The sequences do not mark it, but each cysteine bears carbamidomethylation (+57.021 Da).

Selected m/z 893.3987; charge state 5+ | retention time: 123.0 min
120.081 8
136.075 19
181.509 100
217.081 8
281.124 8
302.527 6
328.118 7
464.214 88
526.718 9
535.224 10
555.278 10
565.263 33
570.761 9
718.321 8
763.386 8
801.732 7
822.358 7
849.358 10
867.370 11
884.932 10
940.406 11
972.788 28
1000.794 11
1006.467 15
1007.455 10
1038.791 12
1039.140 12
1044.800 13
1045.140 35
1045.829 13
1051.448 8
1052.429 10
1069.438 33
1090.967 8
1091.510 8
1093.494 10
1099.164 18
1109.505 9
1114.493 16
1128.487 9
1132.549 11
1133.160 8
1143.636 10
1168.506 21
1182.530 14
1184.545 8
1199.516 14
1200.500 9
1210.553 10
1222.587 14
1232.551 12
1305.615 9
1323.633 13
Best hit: NQNVHMESEVYDTPENIVHGSGSQLFDHVAECLGDFMEK
P(correct): 0.90
Theoretical neutral mass: 4461.9577 Da; Matched intensity: 37%; Backbone bonds with an ion: 11 of 38; Source protein: Hexokinase-1 (HK1, P19367); Residues: 102-140; Organism: Homo sapiens; Observed mass: 4461.957 Da; Residues the ladder does not order: N1-S8, P14-V18, H19-L25, F26-D27, H28-V29, E31-K39
Matched peaks: 120.081 [Imm-F] | 136.075 [Imm-Y] | 526.718 [b9-NH3^2] | 535.224 [b9^2] | 718.321 [y12^2] | 822.358 [y7-NH3] | 849.358 [y14^2] | 940.406 [b8] | 972.788 [y26^3] | 1006.467 [y27^3] | 1044.800 [y28^3] | 1045.140 [y28^3 isotope] | 1052.429 [b9-NH3] | 1069.438 [b9] | 1099.164 [y29^3] | 1128.487 [y9] | 1168.506 [b10] | 1182.530 [y21^2] | 1199.516 [y10] | 1210.553 [b22-H2O^2]

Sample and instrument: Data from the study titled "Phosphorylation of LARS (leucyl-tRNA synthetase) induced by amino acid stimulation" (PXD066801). Organism: Homo sapiens. Experimental condition: strain: HEK293T; material: cells; genotype: overexpression of FLAG-tagged LARS; extract: anti-FLAG affinity purification, in-gel digest of LARS band. Digested with trypsin. Note that the instrument was Orbitrap Eclipse.